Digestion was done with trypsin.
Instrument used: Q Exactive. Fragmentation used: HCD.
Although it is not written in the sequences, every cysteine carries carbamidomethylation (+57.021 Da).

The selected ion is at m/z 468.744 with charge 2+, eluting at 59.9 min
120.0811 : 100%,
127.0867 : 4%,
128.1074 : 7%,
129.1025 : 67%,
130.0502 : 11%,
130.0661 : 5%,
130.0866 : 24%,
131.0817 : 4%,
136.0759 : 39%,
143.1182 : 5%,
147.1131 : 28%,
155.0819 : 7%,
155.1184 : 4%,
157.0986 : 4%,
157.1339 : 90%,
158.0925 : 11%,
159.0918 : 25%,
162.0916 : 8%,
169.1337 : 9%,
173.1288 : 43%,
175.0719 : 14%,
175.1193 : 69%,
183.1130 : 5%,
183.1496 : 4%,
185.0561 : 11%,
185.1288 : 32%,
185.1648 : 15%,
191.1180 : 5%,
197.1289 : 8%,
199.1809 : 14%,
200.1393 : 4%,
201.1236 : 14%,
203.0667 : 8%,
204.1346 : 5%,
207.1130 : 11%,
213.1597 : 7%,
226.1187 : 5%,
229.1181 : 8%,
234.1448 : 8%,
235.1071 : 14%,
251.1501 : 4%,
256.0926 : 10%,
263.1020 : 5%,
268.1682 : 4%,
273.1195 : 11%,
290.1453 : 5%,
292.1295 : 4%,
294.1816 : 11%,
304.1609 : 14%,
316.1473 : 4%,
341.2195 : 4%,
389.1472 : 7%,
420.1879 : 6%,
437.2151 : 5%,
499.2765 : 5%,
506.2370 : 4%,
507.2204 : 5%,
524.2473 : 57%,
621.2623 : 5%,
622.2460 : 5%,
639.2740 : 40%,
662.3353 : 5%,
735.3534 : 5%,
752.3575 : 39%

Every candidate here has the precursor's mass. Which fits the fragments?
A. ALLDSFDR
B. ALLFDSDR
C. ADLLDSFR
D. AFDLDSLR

ALLDSFDR (A). Matched b and y fragment ions: 7 for A, 5 for B, 2 for C and 1 for D.

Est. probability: 99%
Fragment matches:
120.0811  immonium F
157.1339  a2
158.0925  y1-NH3
175.0719  int DS-CO
175.1193  y1
185.0561  int DS-H2O
185.1288  b2
201.1236  int LD-CO
203.0667  int DS
207.1130  int SF-CO
229.1181  int LD
235.1071  int SF
263.1020  int FD
273.1195  y2-NH3
290.1453  y2
420.1879  y3-NH3
437.2151  y3
506.2370  y4-H2O
507.2204  y4-NH3
524.2473  y4
621.2623  y5-H2O
622.2460  y5-NH3
639.2740  y5
752.3575  y6